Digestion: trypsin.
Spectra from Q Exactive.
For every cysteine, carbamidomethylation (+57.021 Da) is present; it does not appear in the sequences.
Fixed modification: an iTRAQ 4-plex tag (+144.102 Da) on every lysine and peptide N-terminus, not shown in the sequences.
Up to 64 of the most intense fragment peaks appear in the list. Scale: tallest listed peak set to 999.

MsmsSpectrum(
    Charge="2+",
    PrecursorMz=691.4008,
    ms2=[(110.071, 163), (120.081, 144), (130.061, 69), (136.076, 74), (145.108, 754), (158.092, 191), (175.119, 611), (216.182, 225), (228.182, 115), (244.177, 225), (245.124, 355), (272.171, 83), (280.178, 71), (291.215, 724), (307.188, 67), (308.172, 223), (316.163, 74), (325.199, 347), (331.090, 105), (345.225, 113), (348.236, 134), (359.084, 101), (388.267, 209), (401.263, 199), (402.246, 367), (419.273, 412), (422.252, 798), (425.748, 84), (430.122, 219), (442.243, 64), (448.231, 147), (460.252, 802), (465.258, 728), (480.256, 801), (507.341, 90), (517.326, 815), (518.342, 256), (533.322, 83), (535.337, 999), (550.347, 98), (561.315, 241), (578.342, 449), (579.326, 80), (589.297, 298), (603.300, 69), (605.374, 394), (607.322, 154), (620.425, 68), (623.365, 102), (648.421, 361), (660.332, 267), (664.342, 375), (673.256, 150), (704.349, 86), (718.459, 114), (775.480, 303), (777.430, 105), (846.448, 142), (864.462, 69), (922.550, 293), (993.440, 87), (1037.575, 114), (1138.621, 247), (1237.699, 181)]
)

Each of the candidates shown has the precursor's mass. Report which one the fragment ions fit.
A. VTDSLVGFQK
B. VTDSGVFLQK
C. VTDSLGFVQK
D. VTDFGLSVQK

D (VTDFGLSVQK).

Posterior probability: 99%
Peak annotations: y(1) +K (291.215); y(2) +Q (419.273); y(3) +V (518.342); y(4) +S (605.374); y(5) +L (718.459); y(6) +G (775.480); y(7) +F (922.550); y(8) +D (1037.575); y(9) +T (1138.621); b(1) +V (244.177); b(2) +T (345.225); b(3) +D (460.252); b(4) +F (607.322); b(5) +G (664.342); b(6) +L (777.430); b(7) +S (864.462); y(2)-H2O (401.263); y(2)-NH3 (402.246); b(3)-H2O (442.243); b(7)-H2O (846.448); a(1) (216.182); a(4) (579.326); imm F (120.081); intact tag (145.108)